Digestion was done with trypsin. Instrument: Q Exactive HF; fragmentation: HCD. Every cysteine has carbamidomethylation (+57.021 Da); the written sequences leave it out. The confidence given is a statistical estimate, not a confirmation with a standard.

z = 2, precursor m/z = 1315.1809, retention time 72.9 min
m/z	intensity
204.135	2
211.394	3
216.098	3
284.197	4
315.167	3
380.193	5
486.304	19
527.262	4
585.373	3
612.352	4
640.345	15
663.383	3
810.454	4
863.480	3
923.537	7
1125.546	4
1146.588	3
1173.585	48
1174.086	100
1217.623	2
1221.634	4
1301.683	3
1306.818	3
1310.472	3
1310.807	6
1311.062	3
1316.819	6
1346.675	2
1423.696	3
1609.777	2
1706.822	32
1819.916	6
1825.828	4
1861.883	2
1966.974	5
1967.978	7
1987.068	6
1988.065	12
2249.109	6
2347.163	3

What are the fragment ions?
486.30 y4, 585.37 y5, 863.48 y7, 1221.63 y10, 1423.70 y12, 1609.78 y13, 1706.82 y14, 1819.92 y15, 1966.97 y16, 2249.11 y19, 1173.59 y20^2, 284.20 b3, 663.38 b7, 810.45 b8, 923.54 b9, 380.19 internal PPGQ, 527.26 internal PPGQF, 640.35 internal PPGQFL, 1174.09 y20^2 iso1, 1967.98 y16 iso1

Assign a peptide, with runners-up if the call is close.
GLLPPGQFLPWSDQTEFMVPLTR
Probability correct: 0.99

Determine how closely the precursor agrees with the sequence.
From the calculated m/z, 1315.1778, an error of +2.4 ppm follows.

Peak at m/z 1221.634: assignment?
The ion y10 accounts for m/z 1221.634: the last 10 residues (QTEFMVPLTR), charge 1+.